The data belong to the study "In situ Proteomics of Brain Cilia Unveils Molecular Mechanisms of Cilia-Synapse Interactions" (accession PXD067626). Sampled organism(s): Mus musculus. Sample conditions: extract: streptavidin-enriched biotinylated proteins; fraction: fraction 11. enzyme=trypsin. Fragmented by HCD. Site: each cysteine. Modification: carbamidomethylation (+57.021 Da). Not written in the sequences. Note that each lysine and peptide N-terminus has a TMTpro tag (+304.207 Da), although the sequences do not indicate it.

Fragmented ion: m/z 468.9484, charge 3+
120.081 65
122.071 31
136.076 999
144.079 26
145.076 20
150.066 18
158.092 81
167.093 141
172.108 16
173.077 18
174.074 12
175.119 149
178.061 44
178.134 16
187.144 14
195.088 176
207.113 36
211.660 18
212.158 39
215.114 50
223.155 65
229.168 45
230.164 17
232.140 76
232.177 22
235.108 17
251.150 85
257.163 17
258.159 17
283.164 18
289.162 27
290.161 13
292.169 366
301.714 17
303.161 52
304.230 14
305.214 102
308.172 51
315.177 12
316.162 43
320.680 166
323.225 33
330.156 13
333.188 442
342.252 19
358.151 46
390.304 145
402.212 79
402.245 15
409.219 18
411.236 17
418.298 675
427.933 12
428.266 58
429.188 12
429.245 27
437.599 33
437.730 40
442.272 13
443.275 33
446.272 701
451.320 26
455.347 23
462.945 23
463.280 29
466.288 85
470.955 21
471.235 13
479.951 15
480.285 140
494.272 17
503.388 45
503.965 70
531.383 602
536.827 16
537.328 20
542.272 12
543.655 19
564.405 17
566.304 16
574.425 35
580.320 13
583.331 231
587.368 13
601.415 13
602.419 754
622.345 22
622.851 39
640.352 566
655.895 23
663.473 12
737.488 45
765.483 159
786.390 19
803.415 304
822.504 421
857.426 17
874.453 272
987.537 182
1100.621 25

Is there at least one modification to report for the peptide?
No, there is none to report.

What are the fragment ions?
[(175.119, "y1"), (232.140, "y2"), (333.188, "y3"), (446.272, "y4"), (583.331, "y5"), (292.169, "y5^2+"), (640.352, "y6"), (320.680, "y6^2+"), (803.415, "y7"), (402.212, "y7^2+"), (874.453, "y8"), (437.730, "y8^2+"), (987.537, "y9"), (494.272, "y9^2+"), (418.298, "b1"), (531.383, "b2"), (602.419, "b3"), (765.483, "b4"), (822.504, "b5"), (480.285, "b6^2+"), (536.827, "b7^2+"), (158.092, "y1-NH3"), (215.114, "y2-NH3"), (315.177, "y3-H2O"), (316.162, "y3-NH3"), (428.266, "y4-H2O"), (429.245, "y4-NH3"), (566.304, "y5-NH3"), (283.164, "y5-H2O^2+"), (622.345, "y6-H2O"), (786.390, "y7-NH3"), (857.426, "y8-NH3"), (390.304, "a1"), (503.388, "a2"), (574.425, "a3"), (737.488, "a4"), (462.945, "parent-H2O^3+"), (167.093, "GH-CO internal"), (195.088, "GH internal"), (207.113, "AY-CO internal"), (223.155, "HL-CO internal"), (235.108, "AY internal"), (251.150, "HL internal"), (308.172, "GHL internal"), (358.151, "YGH internal"), (409.219, "GHLT internal"), (429.188, "AYGH internal"), (471.235, "YGHL internal"), (136.076, "imm(Y)"), (305.214, "cleaved tag"), (463.280, "parent-H2O^3+ 13C"), (537.328, "b7^2+ 13C")]

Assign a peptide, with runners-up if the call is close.
1. LIAYGHLTGR (almost certain)

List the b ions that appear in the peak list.
b1, b2, b3, b4, b5, b6 and b7.

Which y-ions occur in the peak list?
y1, y2, y3, y4, y5, y6, y7, y8 and y9.

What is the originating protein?
Brefeldin A-inhibited guanine nucleotide-exchange protein 1 (Arfgef1, G3X9K3), residues 106 to 115.

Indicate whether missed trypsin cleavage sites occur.
No missed sites.